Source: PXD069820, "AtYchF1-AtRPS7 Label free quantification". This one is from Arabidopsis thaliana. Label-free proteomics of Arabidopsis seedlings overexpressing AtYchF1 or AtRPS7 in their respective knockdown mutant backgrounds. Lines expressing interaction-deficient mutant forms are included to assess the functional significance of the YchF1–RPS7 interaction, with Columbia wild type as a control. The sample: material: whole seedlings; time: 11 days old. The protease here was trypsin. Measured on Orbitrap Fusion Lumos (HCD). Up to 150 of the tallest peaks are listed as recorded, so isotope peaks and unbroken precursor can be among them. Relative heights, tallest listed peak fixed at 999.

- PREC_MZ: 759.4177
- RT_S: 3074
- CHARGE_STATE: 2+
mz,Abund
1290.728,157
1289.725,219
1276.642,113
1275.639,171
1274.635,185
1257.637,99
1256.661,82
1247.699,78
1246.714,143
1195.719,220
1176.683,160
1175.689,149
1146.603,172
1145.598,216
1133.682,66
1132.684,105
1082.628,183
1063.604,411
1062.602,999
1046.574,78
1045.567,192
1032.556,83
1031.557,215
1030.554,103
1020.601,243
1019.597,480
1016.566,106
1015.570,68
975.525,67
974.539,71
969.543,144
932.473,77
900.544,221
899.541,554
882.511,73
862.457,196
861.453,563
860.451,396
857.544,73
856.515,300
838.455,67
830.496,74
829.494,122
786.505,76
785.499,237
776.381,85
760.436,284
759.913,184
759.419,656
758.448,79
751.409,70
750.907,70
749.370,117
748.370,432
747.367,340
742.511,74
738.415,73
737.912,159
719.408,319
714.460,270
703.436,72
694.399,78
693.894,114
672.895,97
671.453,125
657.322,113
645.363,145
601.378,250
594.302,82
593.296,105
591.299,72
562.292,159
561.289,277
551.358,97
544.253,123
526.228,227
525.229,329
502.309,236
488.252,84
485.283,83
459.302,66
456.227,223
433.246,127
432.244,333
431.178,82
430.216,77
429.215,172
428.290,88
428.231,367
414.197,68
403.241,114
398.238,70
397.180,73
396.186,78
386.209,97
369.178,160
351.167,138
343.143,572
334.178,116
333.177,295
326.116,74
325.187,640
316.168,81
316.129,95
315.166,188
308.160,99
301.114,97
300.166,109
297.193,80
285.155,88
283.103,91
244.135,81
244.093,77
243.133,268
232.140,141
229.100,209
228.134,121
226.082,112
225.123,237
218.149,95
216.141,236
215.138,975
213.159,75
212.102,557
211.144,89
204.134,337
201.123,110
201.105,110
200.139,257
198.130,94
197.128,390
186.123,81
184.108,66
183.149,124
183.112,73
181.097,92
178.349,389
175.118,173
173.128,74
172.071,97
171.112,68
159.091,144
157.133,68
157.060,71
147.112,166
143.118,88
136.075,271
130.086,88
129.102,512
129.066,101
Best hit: MPNIYNALVVK(+43.01)GR (very likely, 90%)
Modified residues: carbamylation on K11
Chemical formula: C67H112N20O18S
Calculated mass: 1516.8184 Da
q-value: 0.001
Taxon: Arabidopsis thaliana
Residues whose order the peaks leave open: none
Peak labels: imm. Y at 136.075, y1 at 175.118, a2 at 201.105, b2 at 229.100, y2 at 232.140, PNI internal at 325.187, b3-NH3 at 326.116, b3 at 343.143, NALV internal at 398.238, y3 at 403.241, a4 at 428.231, b4 at 456.227, y4-NH3 at 485.283, PNIY internal at 488.252, y4 at 502.309, y5 at 601.378, y11++ at 645.363, y12++ at 693.894, y12++ isotope at 694.399, y6 at 714.460, p-NH3++ at 750.907, p-NH3++ isotope at 751.409, p++ at 759.419, y7 at 785.499, y7 isotope at 786.505, y8-NH3 at 882.511, y8 at 899.541, y8 isotope at 900.544, y9 at 1062.602, y9 isotope at 1063.604, y10 at 1175.689, y10 isotope at 1176.683, y11 at 1289.725, y11 isotope at 1290.728